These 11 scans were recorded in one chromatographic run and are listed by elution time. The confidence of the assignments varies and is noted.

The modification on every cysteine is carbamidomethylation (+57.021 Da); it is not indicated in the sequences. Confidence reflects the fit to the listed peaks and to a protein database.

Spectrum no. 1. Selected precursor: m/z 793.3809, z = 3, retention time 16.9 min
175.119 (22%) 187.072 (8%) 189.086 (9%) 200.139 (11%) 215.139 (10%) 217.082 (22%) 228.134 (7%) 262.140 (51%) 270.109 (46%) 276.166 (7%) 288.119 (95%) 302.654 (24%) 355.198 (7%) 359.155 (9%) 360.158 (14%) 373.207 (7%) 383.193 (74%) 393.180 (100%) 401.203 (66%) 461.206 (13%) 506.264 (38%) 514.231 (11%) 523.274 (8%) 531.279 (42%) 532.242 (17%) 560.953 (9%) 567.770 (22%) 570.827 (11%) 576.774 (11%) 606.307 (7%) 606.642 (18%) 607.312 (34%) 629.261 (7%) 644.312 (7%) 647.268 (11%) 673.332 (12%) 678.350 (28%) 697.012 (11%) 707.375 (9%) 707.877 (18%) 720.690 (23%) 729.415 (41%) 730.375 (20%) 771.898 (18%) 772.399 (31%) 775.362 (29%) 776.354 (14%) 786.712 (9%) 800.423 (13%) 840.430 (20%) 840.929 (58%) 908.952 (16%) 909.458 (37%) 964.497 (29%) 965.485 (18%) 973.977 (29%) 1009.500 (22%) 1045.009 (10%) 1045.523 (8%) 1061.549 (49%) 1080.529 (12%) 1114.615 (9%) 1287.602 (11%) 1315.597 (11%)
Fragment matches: 262.140 = y5²⁺; 1061.549 = y11; 531.279 = y11²⁺; 964.497 = y10; 175.119 = y1; 567.770 = b10-H2O²⁺; 1315.597 = b11; 1287.602 = a11; 200.139 = a2; 576.774 = b10²⁺; 786.712 = p-H2O³⁺; 523.274 = y5; 228.134 = b2
Interpretation: NLASRHEENTYPPSTGVGGHPR isolated at M+2
Confidence: uncertain, 60%
Other possibilities: NLASRHEEN(deam)TYPPSTGVGGHPR isolated at M+1 - outside chance, 15%
Either deamidation, or the instrument picked a heavier isotope.

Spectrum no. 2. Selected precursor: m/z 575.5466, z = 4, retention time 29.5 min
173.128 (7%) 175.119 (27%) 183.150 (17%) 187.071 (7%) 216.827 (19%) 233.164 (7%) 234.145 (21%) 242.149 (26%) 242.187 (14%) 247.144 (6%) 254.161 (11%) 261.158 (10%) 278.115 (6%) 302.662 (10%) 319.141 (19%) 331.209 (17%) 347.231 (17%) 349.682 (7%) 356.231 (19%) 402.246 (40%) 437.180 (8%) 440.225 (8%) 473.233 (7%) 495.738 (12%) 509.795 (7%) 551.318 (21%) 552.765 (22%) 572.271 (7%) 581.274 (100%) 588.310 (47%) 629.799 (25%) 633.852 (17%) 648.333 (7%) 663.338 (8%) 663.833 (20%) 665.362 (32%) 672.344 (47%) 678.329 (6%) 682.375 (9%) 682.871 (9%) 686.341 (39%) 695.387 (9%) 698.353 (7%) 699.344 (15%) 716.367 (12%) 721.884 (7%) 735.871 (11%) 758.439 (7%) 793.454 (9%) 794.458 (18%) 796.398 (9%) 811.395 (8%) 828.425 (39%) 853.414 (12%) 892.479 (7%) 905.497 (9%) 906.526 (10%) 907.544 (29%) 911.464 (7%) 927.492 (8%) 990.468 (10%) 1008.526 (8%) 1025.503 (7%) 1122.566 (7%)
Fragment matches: 581.274 = b11²⁺; 686.341 = b13²⁺; 828.425 = y7; 665.362 = y6; 629.799 = b12²⁺; 552.765 = b10²⁺; 551.318 = y5; 234.145 = y2; 319.141 = NGF internal; 347.231 = y3; 495.738 = b9²⁺; 853.414 = b8; 254.161 = b2; 735.871 = b14²⁺; 990.468 = b9; 261.158 = FL internal; 796.398 = b7; 440.225 = b4; 811.395 = y7-NH3; 927.492 = y8; 648.333 = y6-NH3; 233.164 = FL-CO internal; 187.071 = EG internal; 572.271 = b11-H2O²⁺; 278.115 = YN internal
Interpretation: RPEGLNEGHNGPIVYNGFLSK isolated at M+1
Confidence: secure, 99%
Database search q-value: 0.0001

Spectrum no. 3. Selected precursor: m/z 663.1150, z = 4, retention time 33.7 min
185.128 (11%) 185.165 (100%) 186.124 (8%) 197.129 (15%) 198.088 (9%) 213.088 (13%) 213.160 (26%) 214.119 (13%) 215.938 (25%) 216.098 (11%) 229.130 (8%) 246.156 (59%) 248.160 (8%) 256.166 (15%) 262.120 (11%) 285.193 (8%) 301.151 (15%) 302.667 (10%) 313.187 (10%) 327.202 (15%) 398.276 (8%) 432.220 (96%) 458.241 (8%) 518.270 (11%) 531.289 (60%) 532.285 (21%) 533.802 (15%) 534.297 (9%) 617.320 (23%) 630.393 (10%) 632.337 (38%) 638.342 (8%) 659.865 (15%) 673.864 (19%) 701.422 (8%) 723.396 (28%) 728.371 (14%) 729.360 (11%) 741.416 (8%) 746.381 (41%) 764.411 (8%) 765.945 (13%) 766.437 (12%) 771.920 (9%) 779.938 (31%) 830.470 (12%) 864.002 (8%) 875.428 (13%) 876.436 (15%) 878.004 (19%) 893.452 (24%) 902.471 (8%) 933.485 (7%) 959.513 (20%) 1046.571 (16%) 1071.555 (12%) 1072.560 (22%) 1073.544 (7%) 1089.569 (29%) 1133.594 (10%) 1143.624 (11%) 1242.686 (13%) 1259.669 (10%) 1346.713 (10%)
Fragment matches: 185.165 = a2; 432.220 = y4; 531.289 = y5; 246.156 = y2; 746.381 = y7; 632.337 = y6; 779.938 = b17²⁺; 1089.569 = y10; 723.396 = b16²⁺; 213.160 = b2; 893.452 = y8; 1072.560 = y10-H2O isotope; 878.004 = b19²⁺; 301.151 = GGVS internal; 876.436 = y8-H2O isotope; 197.129 = PV internal; 327.202 = b4; 728.371 = y7-H2O; 875.428 = y8-H2O; 214.119 = VGG internal; 1071.555 = y10-H2O; 262.120 = FN internal; 216.098 = NT internal; 729.360 = y7-NH3; 313.187 = VGGV internal; 1259.669 = y12; 198.088 = NT-H2O internal; 229.130 = y2-NH3; 638.342 = b14²⁺; 458.241 = PVFN internal; 186.124 = GK internal
Interpretation: LVGGVSPGKGGQTHLGLPVFNTVGEAR isolated at M+2
Confidence: probable, 90%
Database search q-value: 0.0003

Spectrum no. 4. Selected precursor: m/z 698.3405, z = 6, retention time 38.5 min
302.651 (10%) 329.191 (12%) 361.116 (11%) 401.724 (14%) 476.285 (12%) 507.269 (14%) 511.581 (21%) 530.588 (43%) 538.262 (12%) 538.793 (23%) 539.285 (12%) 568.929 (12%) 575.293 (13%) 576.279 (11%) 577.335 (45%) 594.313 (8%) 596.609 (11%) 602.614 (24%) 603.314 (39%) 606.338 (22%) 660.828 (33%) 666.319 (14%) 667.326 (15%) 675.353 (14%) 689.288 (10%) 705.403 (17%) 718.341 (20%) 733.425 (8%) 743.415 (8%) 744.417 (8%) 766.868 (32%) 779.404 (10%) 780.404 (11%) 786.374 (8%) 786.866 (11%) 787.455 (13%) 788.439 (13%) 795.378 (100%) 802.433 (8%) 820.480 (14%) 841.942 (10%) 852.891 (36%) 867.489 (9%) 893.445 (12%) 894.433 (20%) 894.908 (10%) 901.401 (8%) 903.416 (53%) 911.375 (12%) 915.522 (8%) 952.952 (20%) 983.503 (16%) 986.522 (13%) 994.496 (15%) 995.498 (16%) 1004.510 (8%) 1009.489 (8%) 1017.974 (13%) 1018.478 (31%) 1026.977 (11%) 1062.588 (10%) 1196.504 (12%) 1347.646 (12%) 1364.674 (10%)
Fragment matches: 795.378 = y14²⁺; 903.416 = y16²⁺; 530.588 = y14³⁺; 603.314 = y10²⁺; 852.891 = y15²⁺; 660.828 = y11²⁺; 766.868 = y13²⁺; 1018.478 = b18-H2O²⁺ isotope; 602.614 = y16³⁺; 538.793 = y9²⁺; 511.581 = y13³⁺; 952.952 = y17²⁺; 718.341 = y12²⁺; 675.353 = b6-NH3; 1017.974 = b18-H2O²⁺; 575.293 = b5-H2O; 329.191 = y3; 1347.646 = b12-NH3; 568.929 = y15³⁺; 576.279 = b5-NH3; 1026.977 = b18²⁺; 786.866 = y14-NH3²⁺; 361.116 = AEC internal; 894.908 = y16-NH3²⁺; 1364.674 = b12; 1009.489 = y18²⁺; 594.313 = y10-H2O²⁺; 786.374 = y14-H2O²⁺
Interpretation: QLVDHVLTEEEAKAECAEILVTDGPDDEGKMFQRPGR isolated at M+2
Confidence: probable, 90%
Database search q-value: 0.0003

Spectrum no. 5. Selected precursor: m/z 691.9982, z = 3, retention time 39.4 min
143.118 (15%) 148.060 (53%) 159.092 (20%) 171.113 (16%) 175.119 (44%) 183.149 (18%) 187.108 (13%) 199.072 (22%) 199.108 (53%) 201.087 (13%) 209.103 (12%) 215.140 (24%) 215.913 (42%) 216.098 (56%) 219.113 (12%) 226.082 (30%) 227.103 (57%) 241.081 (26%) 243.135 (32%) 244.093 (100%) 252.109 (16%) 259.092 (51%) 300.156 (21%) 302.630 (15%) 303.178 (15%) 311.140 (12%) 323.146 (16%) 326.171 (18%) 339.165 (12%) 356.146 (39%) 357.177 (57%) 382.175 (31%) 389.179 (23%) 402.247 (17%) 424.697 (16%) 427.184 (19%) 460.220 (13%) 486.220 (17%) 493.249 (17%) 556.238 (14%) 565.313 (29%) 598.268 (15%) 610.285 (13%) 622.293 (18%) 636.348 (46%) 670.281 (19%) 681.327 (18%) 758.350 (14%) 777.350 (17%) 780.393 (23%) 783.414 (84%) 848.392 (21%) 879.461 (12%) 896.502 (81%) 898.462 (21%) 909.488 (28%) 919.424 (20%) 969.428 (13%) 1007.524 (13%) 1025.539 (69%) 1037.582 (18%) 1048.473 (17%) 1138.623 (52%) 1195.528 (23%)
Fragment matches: 148.060 = y1; 259.092 = y2-H2O; 780.393 = b7; 1195.528 = y11; 670.281 = y6; 598.268 = y11²⁺; 556.238 = y5; 969.428 = y9; 879.461 = b8
Interpretation: VGLEYFAVPEEAVNHAAEE
Confidence: probable, 90%
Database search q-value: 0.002

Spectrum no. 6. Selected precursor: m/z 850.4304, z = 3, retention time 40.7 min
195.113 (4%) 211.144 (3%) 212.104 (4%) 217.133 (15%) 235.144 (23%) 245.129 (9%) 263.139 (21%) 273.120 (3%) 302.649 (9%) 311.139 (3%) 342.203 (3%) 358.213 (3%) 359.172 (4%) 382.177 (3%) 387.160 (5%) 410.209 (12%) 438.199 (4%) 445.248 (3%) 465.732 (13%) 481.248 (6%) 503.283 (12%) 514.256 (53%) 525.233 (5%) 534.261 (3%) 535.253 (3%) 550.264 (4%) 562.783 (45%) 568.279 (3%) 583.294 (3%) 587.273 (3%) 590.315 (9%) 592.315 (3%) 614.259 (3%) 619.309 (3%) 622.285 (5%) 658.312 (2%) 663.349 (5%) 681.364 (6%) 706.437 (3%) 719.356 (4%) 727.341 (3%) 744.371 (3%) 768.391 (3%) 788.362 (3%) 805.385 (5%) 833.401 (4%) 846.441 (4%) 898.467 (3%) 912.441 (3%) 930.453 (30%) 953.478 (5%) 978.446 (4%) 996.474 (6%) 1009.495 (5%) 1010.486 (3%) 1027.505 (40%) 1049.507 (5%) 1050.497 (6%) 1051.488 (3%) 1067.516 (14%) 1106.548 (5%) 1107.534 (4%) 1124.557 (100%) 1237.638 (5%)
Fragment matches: 1124.557 = y11; 514.256 = y10²⁺; 562.783 = y11²⁺; 1027.505 = y10; 930.453 = y9; 235.144 = a2; 263.139 = b2; 1067.516 = b10; 465.732 = y9²⁺; 503.283 = y5; 410.209 = b3; 245.129 = b2-H2O; 590.315 = y6; 1050.497 = b10-NH3; 681.364 = b6; 481.248 = b4; 1106.548 = y11-H2O; 387.160 = SGQN internal; 663.349 = b6-H2O; 525.233 = PPNES internal; 953.478 = b9; 1237.638 = y12; 622.285 = PPPNES internal; 1049.507 = b10-H2O; 1009.495 = y10-H2O; 833.401 = y8; 438.199 = PPNE internal; 212.104 = NP internal; 1107.534 = y11-NH3; 195.113 = PP internal; 550.264 = b5-H2O; 359.172 = NPF internal; 719.356 = y7; 535.253 = PPPNE internal; 768.391 = b7; 382.177 = YFA internal; 1010.486 = y10-NH3; 568.279 = b5; 912.441 = y9-H2O; 358.213 = PFL internal; 273.120 = SGQ internal; 311.139 = YF internal; 211.144 = LP internal
Interpretation: VYFASLSGQNPFLPPPNESPSTAK isolated at M+1
Confidence: secure, 99%
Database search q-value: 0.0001

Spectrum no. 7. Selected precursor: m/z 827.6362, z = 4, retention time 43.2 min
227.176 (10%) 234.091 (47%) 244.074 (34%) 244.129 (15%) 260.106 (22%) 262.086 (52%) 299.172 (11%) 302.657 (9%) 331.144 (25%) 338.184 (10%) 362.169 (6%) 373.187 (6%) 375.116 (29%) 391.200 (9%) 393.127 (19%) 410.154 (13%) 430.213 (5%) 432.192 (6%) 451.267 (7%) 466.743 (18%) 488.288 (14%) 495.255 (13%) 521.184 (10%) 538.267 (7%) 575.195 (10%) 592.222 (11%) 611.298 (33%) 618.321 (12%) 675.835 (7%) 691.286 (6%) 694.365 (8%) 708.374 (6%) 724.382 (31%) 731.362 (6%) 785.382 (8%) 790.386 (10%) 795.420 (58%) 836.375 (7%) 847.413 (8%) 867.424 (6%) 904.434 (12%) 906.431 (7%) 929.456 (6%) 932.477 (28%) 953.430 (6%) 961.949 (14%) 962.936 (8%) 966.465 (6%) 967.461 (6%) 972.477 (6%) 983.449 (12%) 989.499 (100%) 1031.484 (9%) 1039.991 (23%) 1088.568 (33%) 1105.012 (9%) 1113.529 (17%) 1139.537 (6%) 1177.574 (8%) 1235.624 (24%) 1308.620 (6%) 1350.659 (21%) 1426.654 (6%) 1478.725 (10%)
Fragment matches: 989.499 = y8; 795.420 = y6; 262.086 = b2; 234.091 = a2; 244.074 = b2-H2O; 611.298 = y4; 1088.568 = y9; 724.382 = y5; 375.116 = b3-H2O; 932.477 = y7; 331.144 = MQA internal; 1039.991 = y18²⁺; 260.106 = MQ internal; 1350.659 = y11; 393.127 = b3; 466.743 = y7²⁺; 1113.529 = y19²⁺; 244.129 = DK internal; 961.949 = y16²⁺; 495.255 = y8²⁺; 904.434 = y15²⁺; 618.321 = y10²⁺; 592.222 = b5; 299.172 = QAV internal; 575.195 = b5-NH3; 790.386 = y13²⁺; 338.184 = y2; 521.184 = b4; 1478.725 = y12; 1031.484 = y18-NH3²⁺; 391.200 = FDK internal; 1105.012 = y19-NH3²⁺; 785.382 = y20³⁺; 1177.574 = y20²⁺; 847.413 = y14²⁺; 538.267 = FDKF internal; 675.835 = y11²⁺; 451.267 = y3; 362.169 = VFD internal; 953.430 = y16-NH3²⁺; 1308.620 = y22²⁺; 432.192 = TMQA internal; 929.456 = y24³⁺; 972.477 = y8-NH3; 691.286 = b6; 430.213 = MQAV internal
Interpretation: CTMQAVFDKFGVDNNTQDFVGHAICLYR isolated at M+1
Confidence: secure, 99%
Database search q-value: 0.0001

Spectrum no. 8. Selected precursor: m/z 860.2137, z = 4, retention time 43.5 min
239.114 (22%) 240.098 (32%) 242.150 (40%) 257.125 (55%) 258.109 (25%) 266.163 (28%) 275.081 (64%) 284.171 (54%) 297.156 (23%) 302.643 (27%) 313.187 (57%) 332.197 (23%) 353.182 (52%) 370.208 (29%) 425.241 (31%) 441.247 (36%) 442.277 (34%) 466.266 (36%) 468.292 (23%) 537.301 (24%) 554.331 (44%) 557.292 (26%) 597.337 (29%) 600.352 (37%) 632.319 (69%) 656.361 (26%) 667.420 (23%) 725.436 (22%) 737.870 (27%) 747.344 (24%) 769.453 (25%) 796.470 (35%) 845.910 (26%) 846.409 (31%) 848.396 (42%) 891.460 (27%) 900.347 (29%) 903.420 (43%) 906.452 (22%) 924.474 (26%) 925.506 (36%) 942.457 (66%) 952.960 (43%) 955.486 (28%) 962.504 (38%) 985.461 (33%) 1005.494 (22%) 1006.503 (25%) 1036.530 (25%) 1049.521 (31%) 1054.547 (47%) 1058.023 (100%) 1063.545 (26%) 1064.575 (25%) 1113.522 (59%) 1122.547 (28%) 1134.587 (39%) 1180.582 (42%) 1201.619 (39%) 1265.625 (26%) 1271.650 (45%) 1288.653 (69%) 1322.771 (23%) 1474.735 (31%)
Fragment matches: 1058.023 = y18²⁺; 1288.653 = y11; 313.187 = b3; 257.125 = QQ internal; 284.171 = y2; 1054.547 = y9; 1271.650 = y22²⁺; 554.331 = b5; 952.960 = y16²⁺; 903.420 = y15²⁺; 242.150 = LQ internal; 1201.619 = y10; 925.506 = y8; 441.247 = b4; 796.470 = y7; 425.241 = PIVD internal; 1474.735 = y12; 846.409 = y14²⁺ isotope; 1049.521 = y18-NH3²⁺; 370.208 = LQQ internal; 597.337 = y5; 266.163 = y7³⁺; 1122.547 = y19²⁺; 737.870 = y12²⁺; 845.910 = y14²⁺; 537.301 = b5-NH3; 667.420 = b6; 1322.771 = b12; 468.292 = y4; 725.436 = y6
Interpretation: ALQQLLVEGKIEPIVDSEWSFEEAKEALHK isolated at M+1
Confidence: probable, 90%
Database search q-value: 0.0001

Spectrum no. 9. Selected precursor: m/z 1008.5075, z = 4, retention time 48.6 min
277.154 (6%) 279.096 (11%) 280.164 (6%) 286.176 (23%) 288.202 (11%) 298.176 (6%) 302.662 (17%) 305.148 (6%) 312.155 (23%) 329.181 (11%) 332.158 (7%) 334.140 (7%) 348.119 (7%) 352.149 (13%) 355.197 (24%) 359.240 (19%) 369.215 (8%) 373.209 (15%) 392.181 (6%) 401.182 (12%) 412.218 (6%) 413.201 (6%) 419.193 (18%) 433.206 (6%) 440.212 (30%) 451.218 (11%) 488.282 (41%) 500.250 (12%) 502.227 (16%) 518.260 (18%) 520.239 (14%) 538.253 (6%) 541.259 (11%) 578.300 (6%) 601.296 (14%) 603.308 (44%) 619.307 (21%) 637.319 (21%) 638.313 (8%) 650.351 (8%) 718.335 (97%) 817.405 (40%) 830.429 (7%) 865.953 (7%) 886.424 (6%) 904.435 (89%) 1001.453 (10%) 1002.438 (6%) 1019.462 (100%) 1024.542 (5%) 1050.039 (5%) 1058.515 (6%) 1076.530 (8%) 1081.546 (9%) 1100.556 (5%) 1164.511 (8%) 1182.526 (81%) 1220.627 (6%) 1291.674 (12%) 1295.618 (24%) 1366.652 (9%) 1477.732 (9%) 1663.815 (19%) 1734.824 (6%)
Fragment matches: 1019.462 = y9; 718.335 = y6; 904.435 = y8; 1182.526 = y10; 603.308 = y5; 488.282 = y4; 817.405 = y7; 440.212 = PVDQ internal; 355.197 = b4-H2O; 1295.618 = y11; 286.176 = b3; 312.155 = PVD internal; 637.319 = b6; 619.307 = b6-H2O; 359.240 = y3; 1663.815 = y15; 518.260 = b5-H2O; 373.209 = b4; 352.149 = SYT internal; 451.218 = VSYT internal; 279.096 = YD internal; 288.202 = y2; 1001.453 = y9-H2O; 1366.652 = y12; 650.351 = PVDQPI internal; 1164.511 = y10-H2O; 1076.530 = b10; 369.215 = APSL internal; 334.140 = SYT-H2O internal; 1058.515 = b10-H2O; 413.201 = TPVD internal; 1002.438 = y9-NH3; 392.181 = LYD internal; 277.154 = LY internal; 280.164 = TPV-H2O internal; 298.176 = TPV internal; 886.424 = y8-H2O
Interpretation: SVVSYTPVDQPIFNLEQLQHAPSLALYDSVDDEALR isolated at M+1
Confidence: favoured, 80%
Other possibilities: SVVSYTPVDQPIFN(deam)LEQLQHAPSLALYDSVDDEALR - outside chance, 5%
Either deamidation, or the instrument picked a heavier isotope.

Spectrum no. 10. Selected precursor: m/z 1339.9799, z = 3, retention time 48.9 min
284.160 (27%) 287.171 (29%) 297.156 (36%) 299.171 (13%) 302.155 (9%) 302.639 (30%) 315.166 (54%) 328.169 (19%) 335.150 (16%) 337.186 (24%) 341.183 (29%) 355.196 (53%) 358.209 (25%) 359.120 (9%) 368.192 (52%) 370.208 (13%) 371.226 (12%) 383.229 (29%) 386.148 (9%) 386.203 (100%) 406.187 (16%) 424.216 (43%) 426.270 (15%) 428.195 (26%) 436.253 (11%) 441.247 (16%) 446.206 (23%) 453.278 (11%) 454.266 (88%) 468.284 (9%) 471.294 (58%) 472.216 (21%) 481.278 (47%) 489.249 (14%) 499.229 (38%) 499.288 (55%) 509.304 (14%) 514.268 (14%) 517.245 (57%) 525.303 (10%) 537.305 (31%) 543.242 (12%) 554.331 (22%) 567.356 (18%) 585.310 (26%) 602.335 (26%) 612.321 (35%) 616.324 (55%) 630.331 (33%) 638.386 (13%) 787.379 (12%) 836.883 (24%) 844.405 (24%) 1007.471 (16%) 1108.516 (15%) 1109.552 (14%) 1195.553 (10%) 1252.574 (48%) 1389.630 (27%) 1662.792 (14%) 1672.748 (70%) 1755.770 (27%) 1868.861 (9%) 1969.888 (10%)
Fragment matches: 386.203 = b5; 454.266 = PVSAV internal; 1672.748 = y16; 471.294 = a6; 499.288 = b6; 616.324 = y5; 315.166 = LSGG internal; 355.196 = PVSA internal; 368.192 = b5-H2O; 1252.574 = y12; 481.278 = b6-H2O; 612.321 = b7-H2O; 630.331 = b7; 1389.630 = y13; 284.160 = PVS internal; 602.335 = a7; 358.209 = a5; 836.883 = y16²⁺; 844.405 = y8; 328.169 = MPV internal; 335.150 = y2; 406.187 = y3; 1007.471 = y9; 1108.516 = y10; 371.226 = SAVL internal; 787.379 = y7; 1195.553 = y11; 302.155 = GLM internal; 1868.861 = y18-CH4SO
Interpretation: ALSGGLMPVSAVLAN(deam)DEIMLTIM(ox)PGEHGSTYGGNPLACR isolated at M+1
Confidence: favoured, 65%
Other possibilities: ALSGGLMPVSAVLANDEIM(ox)LTIMPGEHGSTYGGNPLACR isolated at M+2 - outside chance, 10%; ALSGGLMPVSAVLANDEIMLTIM(ox)PGEHGSTYGGNPLACR isolated at M+2 - outside chance, 10%

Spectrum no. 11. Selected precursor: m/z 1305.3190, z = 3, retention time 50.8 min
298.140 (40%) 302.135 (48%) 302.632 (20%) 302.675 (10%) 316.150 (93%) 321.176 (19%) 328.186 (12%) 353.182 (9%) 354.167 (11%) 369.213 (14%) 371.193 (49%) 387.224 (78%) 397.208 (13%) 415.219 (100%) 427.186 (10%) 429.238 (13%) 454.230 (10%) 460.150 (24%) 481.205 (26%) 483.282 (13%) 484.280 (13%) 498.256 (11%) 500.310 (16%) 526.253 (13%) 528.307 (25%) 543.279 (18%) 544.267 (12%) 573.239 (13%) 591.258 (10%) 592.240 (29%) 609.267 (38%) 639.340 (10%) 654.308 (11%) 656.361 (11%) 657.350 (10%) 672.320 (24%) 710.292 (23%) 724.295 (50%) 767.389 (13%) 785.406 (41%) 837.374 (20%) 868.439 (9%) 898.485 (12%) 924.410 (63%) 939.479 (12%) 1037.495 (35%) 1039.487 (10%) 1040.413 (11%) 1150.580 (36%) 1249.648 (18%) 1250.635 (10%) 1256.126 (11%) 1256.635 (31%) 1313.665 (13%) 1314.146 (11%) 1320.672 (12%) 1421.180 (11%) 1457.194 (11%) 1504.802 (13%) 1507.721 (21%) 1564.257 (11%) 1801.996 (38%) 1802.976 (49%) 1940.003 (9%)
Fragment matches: 415.219 = b4; 316.150 = b3; 387.224 = a4; 924.410 = y8; 724.295 = y6; 371.193 = IQE internal; 302.135 = SDV internal; 785.406 = b7; 298.140 = b3-H2O; 1801.996 = y17; 609.267 = y5; 1150.580 = y10; 1037.495 = y9; 1256.635 = y23²⁺ isotope; 592.240 = y5-NH3; 481.205 = y4; 528.307 = b5; 460.150 = N(deam)PSC internal; 710.292 = PSCDIH internal; 1507.721 = y28²⁺; 837.374 = y7; 321.176 = y3; 1249.648 = y11; 500.310 = a5; 369.213 = PSIA internal; 397.208 = b4-H2O; 484.280 = IQEL internal; 1504.802 = y14; 1313.665 = y24²⁺; 767.389 = b7-H2O; 429.238 = LSID internal; 1320.672 = y12; 898.485 = b8; 328.186 = DVI internal; 1256.126 = y23²⁺; 656.361 = b6; 1564.257 = y29²⁺; 1457.194 = y27²⁺; 639.340 = b6-NH3; 591.258 = y5-H2O; 353.182 = IQE-H2O internal
Interpretation: LSDVIQELTASEN(deam)PSCDIHPSIALAVLLSIDQCSSK isolated at M+2
Confidence: probable, 90%

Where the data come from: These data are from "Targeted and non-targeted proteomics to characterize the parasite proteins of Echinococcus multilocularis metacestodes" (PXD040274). This one is from Echinococcus multilocularis. Vesicle tissue lysed in 8 M urea, reduced, alkylated, short SDS-PAGE, lane cut into five slices, in-gel trypsin digestion; nanoLC C18 40-min gradient on Q Exactive, data-dependent top-10 label-free acquisition. Conditions of this sample: material: metacestode vesicle tissue; method: nanoLC C18, Q Exactive, data-dependent label-free. Digestion of the proteins employed trypsin. Peptide fragmentation: HCD.